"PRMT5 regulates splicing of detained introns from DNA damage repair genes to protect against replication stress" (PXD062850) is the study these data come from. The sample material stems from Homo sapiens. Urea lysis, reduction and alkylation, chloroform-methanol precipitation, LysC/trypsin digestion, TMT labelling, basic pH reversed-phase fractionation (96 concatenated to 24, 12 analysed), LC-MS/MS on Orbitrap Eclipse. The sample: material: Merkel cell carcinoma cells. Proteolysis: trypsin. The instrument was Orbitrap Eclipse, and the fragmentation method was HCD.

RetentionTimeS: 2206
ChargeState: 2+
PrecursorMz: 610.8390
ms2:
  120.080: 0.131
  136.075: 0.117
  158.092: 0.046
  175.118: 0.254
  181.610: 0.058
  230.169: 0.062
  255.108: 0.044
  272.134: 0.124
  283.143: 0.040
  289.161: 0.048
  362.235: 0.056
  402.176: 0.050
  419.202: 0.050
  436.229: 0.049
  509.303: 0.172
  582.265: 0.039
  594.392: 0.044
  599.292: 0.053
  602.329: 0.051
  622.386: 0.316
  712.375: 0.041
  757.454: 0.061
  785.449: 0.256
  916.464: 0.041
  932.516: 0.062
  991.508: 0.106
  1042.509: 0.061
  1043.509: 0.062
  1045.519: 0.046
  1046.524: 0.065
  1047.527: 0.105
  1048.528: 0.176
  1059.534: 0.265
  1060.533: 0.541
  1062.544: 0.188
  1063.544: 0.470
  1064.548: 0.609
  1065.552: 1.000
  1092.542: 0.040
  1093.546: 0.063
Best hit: (+304.21)-GFLYFNR
Certainty: 0.99
Modified residues: a TMTpro tag on the N-terminus
Molecular formula: C53[13C]7H86N12[15N]2O13
Matched intensity: 33%
Bond coverage: 6 of 6
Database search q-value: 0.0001
Taxon: Homo sapiens
Neutral mass: 1219.663 Da
Residues the ladder does not order: none
Explained peaks:
175.118	y1
289.161	y2
436.229	y3
599.292	y4
712.375	y5
362.235	b1
509.303	b2
622.386	b3
785.449	b4
932.516	b5
158.092	y1-17
272.134	y2-17
419.202	y3-17
582.265	y4-17
594.392	a3
757.454	a4
602.329	p-17(2+)
120.080	Imm-F
136.075	Imm-Y